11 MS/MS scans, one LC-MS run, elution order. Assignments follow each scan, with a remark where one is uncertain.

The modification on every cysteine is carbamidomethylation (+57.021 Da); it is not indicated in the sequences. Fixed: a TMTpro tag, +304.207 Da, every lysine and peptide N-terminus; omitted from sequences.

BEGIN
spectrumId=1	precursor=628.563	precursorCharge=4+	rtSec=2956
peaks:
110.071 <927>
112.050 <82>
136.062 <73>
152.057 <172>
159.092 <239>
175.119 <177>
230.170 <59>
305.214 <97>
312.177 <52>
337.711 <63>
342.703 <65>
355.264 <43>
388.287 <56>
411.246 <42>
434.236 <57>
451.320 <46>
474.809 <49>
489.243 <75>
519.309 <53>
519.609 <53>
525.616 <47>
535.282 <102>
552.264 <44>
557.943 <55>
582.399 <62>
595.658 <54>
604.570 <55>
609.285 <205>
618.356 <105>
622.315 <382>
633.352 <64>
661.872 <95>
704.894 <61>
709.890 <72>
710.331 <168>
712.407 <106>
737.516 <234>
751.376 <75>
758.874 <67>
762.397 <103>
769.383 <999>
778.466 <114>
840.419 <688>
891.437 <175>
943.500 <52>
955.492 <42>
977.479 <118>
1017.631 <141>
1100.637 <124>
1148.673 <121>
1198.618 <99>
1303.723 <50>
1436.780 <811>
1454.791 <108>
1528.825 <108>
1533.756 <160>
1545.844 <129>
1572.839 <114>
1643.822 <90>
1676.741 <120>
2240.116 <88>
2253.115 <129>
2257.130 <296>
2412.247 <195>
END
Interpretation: KPNS[Phospho]MSSNHAFSTSATR (confidence 60%); or KPNSMS[Phospho]SNHAFSTSATR (confidence 35%)
These differ only in where the modification sits.
Matched peaks (first sequence): 110.071 is imm H, 175.119 is y_1, 305.214 is cleaved tag, 434.236 is y_4, 474.809 is b_3^2+, 489.243 is y_9^2+, 535.282 is y_5, 557.943 is b_9^3+, 618.356 is b_6-H3PO4^2+, 622.315 is y_6, 661.872 is b_7-H3PO4^2+, 737.516 is b_1, 751.376 is y_7-H2O, 758.874 is b_8-H2O^2+, 769.383 is y_7, 840.419 is y_8, 977.479 is y_9, 1017.631 is b_4-H3PO4, 1148.673 is b_5-H3PO4, 1436.780 is b_8-H3PO4, 1676.741 is y_16-H3PO4

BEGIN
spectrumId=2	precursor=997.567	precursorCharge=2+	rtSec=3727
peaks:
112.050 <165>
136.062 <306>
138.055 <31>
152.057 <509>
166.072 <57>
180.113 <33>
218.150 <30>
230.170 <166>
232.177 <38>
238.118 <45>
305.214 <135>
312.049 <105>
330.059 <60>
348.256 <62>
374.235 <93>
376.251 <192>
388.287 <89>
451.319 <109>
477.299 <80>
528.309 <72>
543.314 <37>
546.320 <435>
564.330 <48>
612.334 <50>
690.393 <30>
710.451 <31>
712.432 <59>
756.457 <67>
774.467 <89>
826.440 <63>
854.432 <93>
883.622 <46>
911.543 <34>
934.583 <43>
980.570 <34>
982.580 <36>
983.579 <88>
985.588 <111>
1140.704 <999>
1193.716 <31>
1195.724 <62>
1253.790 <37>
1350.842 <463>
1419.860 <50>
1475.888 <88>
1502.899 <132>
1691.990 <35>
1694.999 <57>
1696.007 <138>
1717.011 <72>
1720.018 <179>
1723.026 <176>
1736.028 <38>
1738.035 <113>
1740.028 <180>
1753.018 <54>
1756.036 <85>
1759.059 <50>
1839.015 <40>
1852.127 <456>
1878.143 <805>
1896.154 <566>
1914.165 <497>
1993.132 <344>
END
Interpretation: ATS[Phospho]PLPCKK (confidence 99%)
Matched peaks: 305.214 is cleaved tag, 348.256 is a_1, 376.251 is b_1, 451.319 is y_1, 477.299 is b_2, 546.320 is b_3-H3PO4, 690.393 is internal PCK, 756.457 is b_5-H3PO4, 826.440 is a_5, 854.432 is b_5, 883.622 is y_2, 1140.704 is y_4, 1253.790 is y_5, 1350.842 is y_6, 1419.860 is y_7-H3PO4

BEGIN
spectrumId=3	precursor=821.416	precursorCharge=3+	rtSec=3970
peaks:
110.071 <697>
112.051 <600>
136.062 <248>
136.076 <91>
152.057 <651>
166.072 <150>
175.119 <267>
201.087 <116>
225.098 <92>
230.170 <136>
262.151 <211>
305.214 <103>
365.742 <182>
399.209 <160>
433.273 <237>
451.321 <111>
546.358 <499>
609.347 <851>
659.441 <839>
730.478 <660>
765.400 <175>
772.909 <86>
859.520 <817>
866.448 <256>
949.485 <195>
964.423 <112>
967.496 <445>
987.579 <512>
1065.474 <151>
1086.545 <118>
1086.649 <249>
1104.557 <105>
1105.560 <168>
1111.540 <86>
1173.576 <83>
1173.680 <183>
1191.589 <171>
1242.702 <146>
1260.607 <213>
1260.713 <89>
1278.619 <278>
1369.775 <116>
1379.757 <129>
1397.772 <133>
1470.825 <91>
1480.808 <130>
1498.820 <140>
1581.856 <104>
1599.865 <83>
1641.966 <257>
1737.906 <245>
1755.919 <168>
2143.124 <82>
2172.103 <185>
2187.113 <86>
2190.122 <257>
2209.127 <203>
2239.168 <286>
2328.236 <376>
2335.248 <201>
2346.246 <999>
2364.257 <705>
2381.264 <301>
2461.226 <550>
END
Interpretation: QLLAEQVSSHTTSS[Phospho]PLHSR (confidence 95%)
Matched peaks: 110.071 is imm H, 175.119 is y_1, 201.087 is internal AE, 225.098 is internal SH, 262.151 is y_2, 305.214 is cleaved tag, 399.209 is y_3, 433.273 is b_1, 546.358 is b_2, 609.347 is y_5, 659.441 is b_3, 730.478 is b_4, 765.400 is y_7-H3PO4, 859.520 is b_5, 866.448 is y_8-H3PO4, 964.423 is y_8, 967.496 is y_9-H3PO4, 987.579 is b_6, 1065.474 is y_9, 1086.649 is b_7, 1104.557 is y_10-H3PO4, 1173.680 is b_8, 1191.589 is y_11-H3PO4, 1242.702 is b_9-H2O, 1260.713 is b_9, 1278.619 is y_12-H3PO4, 1369.775 is a_10, 1379.757 is b_10-H2O, 1397.772 is b_10, 1470.825 is a_11, 1480.808 is b_11-H2O, 1498.820 is b_11, 1581.856 is b_12-H2O, 1599.865 is b_12, 1755.919 is b_14-H3PO4

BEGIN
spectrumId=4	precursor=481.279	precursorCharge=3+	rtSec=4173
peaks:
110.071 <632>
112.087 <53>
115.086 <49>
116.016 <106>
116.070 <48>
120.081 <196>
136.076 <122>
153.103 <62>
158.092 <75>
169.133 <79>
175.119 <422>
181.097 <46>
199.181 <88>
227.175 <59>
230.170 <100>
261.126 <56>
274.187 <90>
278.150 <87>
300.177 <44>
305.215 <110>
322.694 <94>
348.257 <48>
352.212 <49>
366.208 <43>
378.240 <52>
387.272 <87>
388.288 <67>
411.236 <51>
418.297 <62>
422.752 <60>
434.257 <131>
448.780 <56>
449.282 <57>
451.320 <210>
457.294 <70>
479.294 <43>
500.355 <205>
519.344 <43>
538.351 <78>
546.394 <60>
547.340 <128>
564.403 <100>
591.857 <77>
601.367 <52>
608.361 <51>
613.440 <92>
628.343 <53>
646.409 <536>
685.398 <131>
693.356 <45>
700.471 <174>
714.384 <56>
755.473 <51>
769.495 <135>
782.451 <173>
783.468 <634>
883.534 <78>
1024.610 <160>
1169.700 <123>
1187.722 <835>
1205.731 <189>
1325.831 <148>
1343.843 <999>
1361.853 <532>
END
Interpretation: RNS[Phospho]SLLLVR (confidence 99%)
Matched peaks: 112.087 is imm R-NH3, 158.092 is y_1-NH3, 175.119 is y_1, 274.187 is y_2, 305.215 is cleaved tag, 322.694 is b_3-H3PO4^2+, 366.208 is b_4-H3PO4^2+, 387.272 is y_3, 422.752 is b_5-H3PO4^2+, 479.294 is b_6-H3PO4^2+, 500.355 is y_4, 613.440 is y_5, 700.471 is y_6, 769.495 is y_7-H3PO4, 883.534 is y_8-H3PO4

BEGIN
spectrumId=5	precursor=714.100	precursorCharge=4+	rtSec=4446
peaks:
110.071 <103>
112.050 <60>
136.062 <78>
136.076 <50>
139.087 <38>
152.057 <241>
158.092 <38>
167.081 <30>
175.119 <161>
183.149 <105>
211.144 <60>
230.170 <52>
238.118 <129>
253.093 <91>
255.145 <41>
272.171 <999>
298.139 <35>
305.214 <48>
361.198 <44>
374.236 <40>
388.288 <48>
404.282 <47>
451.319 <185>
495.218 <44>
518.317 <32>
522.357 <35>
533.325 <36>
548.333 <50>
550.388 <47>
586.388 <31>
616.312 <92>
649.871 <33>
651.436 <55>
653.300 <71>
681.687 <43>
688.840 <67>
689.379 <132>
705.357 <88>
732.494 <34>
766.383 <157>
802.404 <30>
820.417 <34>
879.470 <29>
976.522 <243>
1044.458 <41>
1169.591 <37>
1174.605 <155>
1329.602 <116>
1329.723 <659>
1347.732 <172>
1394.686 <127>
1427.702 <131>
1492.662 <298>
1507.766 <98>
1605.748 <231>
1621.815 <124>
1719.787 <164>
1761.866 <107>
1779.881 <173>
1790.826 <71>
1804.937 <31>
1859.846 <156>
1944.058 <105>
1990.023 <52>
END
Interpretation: VESS[Phospho]PSRSDYINASPIIEHDPR (confidence 60%); or VES[Phospho]SPSRSDYINASPIIEHDPR (confidence 25%); or VESSPS[Phospho]RSDYINASPIIEHDPR (confidence 5%); or VESSPSRS[Phospho]DYINASPIIEHDPR (confidence 5%)
These differ only in where the modification sits.
Matched peaks (first sequence): 110.071 is imm H, 136.076 is imm Y, 158.092 is y_1-NH3, 175.119 is y_1, 183.149 is internal PI-CO, 211.144 is internal PI, 253.093 is internal HD, 255.145 is y_2-NH3, 272.171 is y_2, 305.214 is cleaved tag, 404.282 is b_1, 495.218 is internal IEHD, 533.325 is b_2, 616.312 is b_9-H3PO4^2+, 653.300 is y_5, 689.379 is b_4-H3PO4, 705.357 is internal PIIEHD, 766.383 is y_6, 879.470 is y_7, 976.522 is y_8, 1329.602 is b_9, 1394.686 is b_10-H3PO4, 1492.662 is b_10, 1507.766 is b_11-H3PO4, 1605.748 is b_11, 1621.815 is b_12-H3PO4, 1719.787 is b_12, 1779.881 is b_14-H3PO4, 1790.826 is b_13, 1859.846 is b_14-H2O, 1990.023 is b_16-H3PO4

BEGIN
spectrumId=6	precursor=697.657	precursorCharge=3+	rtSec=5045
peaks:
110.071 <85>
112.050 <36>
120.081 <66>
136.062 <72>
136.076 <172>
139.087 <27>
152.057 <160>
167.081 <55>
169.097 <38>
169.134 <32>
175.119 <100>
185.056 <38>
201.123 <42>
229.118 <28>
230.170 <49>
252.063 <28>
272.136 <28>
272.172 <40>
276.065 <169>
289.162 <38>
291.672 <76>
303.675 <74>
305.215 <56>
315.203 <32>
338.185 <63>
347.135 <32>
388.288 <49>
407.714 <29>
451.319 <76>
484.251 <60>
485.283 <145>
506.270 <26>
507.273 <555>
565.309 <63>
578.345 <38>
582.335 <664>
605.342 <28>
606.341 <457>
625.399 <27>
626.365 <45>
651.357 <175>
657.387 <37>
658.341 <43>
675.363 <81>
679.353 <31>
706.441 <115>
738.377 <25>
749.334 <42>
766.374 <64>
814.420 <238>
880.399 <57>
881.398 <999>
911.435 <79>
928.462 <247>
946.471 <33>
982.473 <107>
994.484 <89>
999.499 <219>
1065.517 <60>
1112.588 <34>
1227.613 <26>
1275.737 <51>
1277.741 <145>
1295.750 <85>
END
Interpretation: SDVCDLANYS[Phospho]PPVNR (confidence 99%)
Matched peaks: 136.076 is imm Y, 175.119 is y_1, 201.123 is internal DL-CO, 229.118 is internal DL, 272.136 is y_2-NH3, 276.065 is internal CD, 289.162 is y_2, 291.672 is y_5^2+, 305.215 is cleaved tag, 407.714 is y_7-H3PO4^2+, 485.283 is y_4, 507.273 is b_2, 565.309 is y_5-NH3, 578.345 is a_3, 582.335 is y_5, 606.341 is b_3, 651.357 is y_6-H3PO4, 738.377 is a_4, 749.334 is y_6, 766.374 is b_4, 814.420 is y_7-H3PO4, 881.398 is b_5, 928.462 is y_8-H3PO4, 994.484 is b_6, 999.499 is y_9-H3PO4, 1065.517 is b_7, 1112.588 is y_10-H3PO4, 1227.613 is y_11-H3PO4

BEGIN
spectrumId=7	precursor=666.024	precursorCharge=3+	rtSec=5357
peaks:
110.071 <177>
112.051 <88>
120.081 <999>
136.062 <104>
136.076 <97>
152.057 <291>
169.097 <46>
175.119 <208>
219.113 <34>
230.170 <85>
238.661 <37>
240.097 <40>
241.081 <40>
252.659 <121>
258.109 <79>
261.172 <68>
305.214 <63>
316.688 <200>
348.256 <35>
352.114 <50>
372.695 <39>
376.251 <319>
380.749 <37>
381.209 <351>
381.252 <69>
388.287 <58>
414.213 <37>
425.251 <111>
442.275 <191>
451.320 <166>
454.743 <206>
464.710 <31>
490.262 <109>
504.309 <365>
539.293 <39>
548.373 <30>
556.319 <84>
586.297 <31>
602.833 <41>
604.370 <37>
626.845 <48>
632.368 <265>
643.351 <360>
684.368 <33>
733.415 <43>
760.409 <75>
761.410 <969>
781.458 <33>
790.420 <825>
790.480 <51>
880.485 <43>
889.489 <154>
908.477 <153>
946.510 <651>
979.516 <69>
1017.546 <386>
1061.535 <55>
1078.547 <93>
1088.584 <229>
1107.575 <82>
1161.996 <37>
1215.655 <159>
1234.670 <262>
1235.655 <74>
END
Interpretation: AQQEFAAGVFSNPAVR (confidence 99%)
Matched peaks: 120.081 is imm F, 169.097 is internal PA, 175.119 is y_1, 219.113 is internal FA, 240.097 is internal QE-H2O, 258.109 is internal QE, 305.214 is cleaved tag, 348.256 is a_1, 376.251 is b_1, 425.251 is y_4-NH3, 442.275 is y_4, 504.309 is b_2, 539.293 is y_5-NH3, 556.319 is y_5, 604.370 is a_3, 632.368 is b_3, 643.351 is y_6, 733.415 is a_4, 761.410 is b_4, 790.420 is y_7, 880.485 is a_5, 889.489 is y_8, 908.477 is b_5, 946.510 is y_9, 979.516 is b_6, 1017.546 is y_10, 1088.584 is y_11, 1107.575 is b_8, 1235.655 is y_12

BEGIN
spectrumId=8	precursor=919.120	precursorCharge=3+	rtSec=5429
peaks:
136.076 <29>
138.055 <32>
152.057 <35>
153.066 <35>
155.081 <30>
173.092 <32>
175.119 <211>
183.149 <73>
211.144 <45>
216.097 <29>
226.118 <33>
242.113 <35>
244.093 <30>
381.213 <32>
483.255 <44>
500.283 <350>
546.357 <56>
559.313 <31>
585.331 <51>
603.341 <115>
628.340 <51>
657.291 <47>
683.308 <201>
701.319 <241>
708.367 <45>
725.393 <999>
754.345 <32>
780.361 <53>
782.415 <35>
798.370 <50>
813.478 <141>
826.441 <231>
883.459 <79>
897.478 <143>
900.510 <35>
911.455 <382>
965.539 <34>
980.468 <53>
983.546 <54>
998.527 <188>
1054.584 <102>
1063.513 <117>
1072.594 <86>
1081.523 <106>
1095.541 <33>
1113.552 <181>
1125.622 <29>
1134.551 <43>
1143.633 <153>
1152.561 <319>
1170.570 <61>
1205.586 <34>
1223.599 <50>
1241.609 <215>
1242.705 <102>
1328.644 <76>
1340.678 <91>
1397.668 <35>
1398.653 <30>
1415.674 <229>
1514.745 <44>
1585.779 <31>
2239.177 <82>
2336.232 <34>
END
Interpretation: S[Phospho]QTPLSTAAVSSQDTATPGAPLDR (confidence 95%)
Matched peaks: 155.081 is internal PG, 173.092 is internal TA, 175.119 is y_1, 183.149 is internal PL-CO, 211.144 is internal PL, 216.097 is internal SQ, 226.118 is internal PGA, 244.093 is internal QD, 483.255 is y_4-NH3, 500.283 is y_4, 603.341 is b_3-H3PO4, 628.340 is y_6, 683.308 is b_3-H2O, 701.319 is b_3, 708.367 is y_7-NH3, 725.393 is y_7, 780.361 is b_4-H2O, 798.370 is b_4, 813.478 is b_5-H3PO4, 826.441 is y_8, 883.459 is a_5, 897.478 is y_9, 900.510 is b_6-H3PO4, 911.455 is b_5, 980.468 is b_6-H2O, 998.527 is y_10, 1072.594 is b_8-H3PO4, 1081.523 is b_7-H2O, 1095.541 is y_11-H2O, 1113.552 is y_11, 1143.633 is b_9-H3PO4, 1152.561 is b_8-H2O, 1170.570 is b_8, 1223.599 is b_9-H2O, 1241.609 is b_9, 1242.705 is b_10-H3PO4, 1328.644 is y_13, 1340.678 is b_10, 1397.668 is y_14-H2O, 1398.653 is y_14-NH3, 1415.674 is y_14, 1514.745 is b_12, 1585.779 is y_16

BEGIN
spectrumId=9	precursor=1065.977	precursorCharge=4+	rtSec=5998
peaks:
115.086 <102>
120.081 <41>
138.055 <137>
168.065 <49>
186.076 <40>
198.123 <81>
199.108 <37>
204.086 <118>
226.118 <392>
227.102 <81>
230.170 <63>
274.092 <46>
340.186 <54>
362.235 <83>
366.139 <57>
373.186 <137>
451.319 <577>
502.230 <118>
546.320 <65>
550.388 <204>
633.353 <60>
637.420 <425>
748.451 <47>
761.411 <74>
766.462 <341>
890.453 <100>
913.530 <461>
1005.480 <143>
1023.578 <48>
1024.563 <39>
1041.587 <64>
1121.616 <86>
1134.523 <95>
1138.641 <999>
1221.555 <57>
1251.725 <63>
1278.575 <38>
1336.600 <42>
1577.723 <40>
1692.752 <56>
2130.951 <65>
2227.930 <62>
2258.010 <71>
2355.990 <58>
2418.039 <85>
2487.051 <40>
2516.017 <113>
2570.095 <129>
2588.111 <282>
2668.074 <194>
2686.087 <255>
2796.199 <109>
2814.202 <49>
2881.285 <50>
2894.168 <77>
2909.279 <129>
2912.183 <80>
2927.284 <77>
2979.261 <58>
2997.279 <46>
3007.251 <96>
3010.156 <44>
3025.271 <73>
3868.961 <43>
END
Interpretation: GPSSQEDESGGIEDS[Phospho]PDRGACST[Phospho]PELPQFESVK (confidence 60%); or GPSSQEDESGGIEDS[Phospho]PDRGACS[Phospho]TPELPQFESVK (confidence 40%)
These differ only in where the modification sits.
Matched peaks (first sequence): 120.081 is imm F, 198.123 is internal PQ-CO, 199.108 is internal PE-CO, 226.118 is internal PQ, 227.102 is internal PE, 340.186 is internal PEL, 362.235 is b_1, 373.186 is internal PQF, 451.319 is y_1, 502.230 is internal PQFE, 546.320 is b_3, 550.388 is y_2, 633.353 is b_4, 637.420 is y_3, 748.451 is y_4-H2O, 761.411 is b_5, 766.462 is y_4, 890.453 is b_6, 913.530 is y_5, 1005.480 is b_7, 1023.578 is y_6-H2O, 1024.563 is y_6-NH3, 1041.587 is y_6, 1121.616 is y_7-NH3, 1134.523 is b_8, 1138.641 is y_7, 1221.555 is b_9, 1251.725 is y_8, 1278.575 is b_10, 1577.723 is b_13, 1692.752 is b_14, 2130.951 is precursor^2+, 2227.930 is b_18, 2258.010 is b_20-H3PO4, 2355.990 is b_20, 2418.039 is b_21-H3PO4, 2516.017 is b_21, 2686.087 is b_23-H3PO4, 2796.199 is y_21-NH3, 2909.279 is y_22-NH3, 2912.183 is b_25-H3PO4, 3010.156 is b_25, 3025.271 is b_26-H3PO4

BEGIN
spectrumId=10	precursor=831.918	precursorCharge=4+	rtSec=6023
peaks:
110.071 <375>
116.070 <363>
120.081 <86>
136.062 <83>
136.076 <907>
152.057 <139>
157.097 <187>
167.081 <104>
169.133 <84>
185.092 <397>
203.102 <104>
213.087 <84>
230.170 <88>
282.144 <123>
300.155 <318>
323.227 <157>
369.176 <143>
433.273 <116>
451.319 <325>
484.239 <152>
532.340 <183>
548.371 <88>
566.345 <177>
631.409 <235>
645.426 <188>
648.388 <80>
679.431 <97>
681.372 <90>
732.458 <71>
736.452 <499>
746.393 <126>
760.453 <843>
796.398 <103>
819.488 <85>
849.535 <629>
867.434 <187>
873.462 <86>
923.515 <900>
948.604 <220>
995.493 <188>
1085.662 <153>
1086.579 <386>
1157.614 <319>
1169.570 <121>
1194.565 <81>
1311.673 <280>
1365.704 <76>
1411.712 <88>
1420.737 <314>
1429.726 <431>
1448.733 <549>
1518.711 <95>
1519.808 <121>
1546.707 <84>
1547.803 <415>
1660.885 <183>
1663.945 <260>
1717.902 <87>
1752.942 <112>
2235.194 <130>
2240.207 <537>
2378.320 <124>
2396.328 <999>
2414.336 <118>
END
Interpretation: QVVEYYASQGIS[Phospho]PGAPRPSTPAVTPSPSP (confidence 55%); or QVVEYYASQGISPGAPRPST[Phospho]PAVTPSPSP (confidence 15%); or QVVEYYASQGISPGAPRPSTPAVT[Phospho]PSPSP (confidence 10%); or QVVEYYASQGISPGAPRPS[Phospho]TPAVTPSPSP (confidence 5%); or something else (confidence 15%)
These differ only in where the modification sits.
Matched peaks (first sequence): 116.070 is y_1, 136.076 is imm Y, 185.092 is y_2-H2O, 203.102 is y_2, 282.144 is y_3-H2O, 300.155 is y_3, 369.176 is y_4-H2O, 433.273 is b_1, 484.239 is y_5, 532.340 is b_2, 631.409 is b_3, 732.458 is a_4, 760.453 is b_4, 923.515 is b_5, 1086.579 is b_6, 1157.614 is b_7, 1411.712 is b_10-H2O, 1420.737 is b_25-H3PO4^2+, 1429.726 is b_10

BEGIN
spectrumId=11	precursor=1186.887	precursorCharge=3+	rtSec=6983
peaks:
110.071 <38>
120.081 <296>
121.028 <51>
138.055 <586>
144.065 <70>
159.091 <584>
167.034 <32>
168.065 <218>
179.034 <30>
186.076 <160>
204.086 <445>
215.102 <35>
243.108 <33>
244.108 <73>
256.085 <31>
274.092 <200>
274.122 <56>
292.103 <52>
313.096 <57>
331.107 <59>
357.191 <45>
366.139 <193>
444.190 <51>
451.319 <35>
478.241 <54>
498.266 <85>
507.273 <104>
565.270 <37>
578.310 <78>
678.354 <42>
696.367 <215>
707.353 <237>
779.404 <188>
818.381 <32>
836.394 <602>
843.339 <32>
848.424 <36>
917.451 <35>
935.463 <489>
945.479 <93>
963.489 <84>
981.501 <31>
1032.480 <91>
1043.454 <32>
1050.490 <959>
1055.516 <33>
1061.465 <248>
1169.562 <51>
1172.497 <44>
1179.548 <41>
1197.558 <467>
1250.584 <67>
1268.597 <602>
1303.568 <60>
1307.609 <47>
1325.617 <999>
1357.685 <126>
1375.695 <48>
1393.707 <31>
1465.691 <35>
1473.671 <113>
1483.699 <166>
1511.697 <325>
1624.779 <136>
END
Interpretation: SDAEEVDFAGWLCSTIGLNQPST[Phospho]PTHAASI (confidence 95%)
Matched peaks: 110.071 is imm H, 120.081 is imm F, 159.091 is imm W, 215.102 is internal VD, 243.108 is internal NQ, 244.108 is internal GW, 274.122 is internal LC, 357.191 is internal GWL, 478.241 is internal PTHAA, 498.266 is y_5, 507.273 is b_2, 565.270 is internal PTHAAS, 578.310 is b_3, 678.354 is y_7-H2O, 696.367 is y_7, 707.353 is b_4, 779.404 is y_8-H3PO4, 818.381 is b_5-H2O, 836.394 is b_5, 917.451 is b_6-H2O, 935.463 is b_6, 963.489 is y_10-H3PO4, 1032.480 is b_7-H2O, 1043.454 is y_10-H2O, 1050.490 is b_7, 1061.465 is y_10, 1169.562 is a_8, 1172.497 is y_11-NH3, 1179.548 is b_8-H2O, 1197.558 is b_8, 1250.584 is b_9-H2O, 1268.597 is b_9, 1303.568 is y_12, 1307.609 is b_10-H2O, 1325.617 is b_10, 1375.695 is y_14-H3PO4, 1473.671 is y_14, 1483.699 is a_11, 1511.697 is b_11, 1624.779 is b_12

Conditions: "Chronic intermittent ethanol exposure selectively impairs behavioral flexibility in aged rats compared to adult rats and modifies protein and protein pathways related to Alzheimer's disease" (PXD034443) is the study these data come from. The sample was taken from Rattus norvegicus. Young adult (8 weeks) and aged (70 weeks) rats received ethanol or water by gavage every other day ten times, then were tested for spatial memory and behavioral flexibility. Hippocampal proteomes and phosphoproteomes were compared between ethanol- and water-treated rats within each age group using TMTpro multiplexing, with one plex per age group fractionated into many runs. The proteins were cleaved with trypsin. Instrument | Q Exactive HF.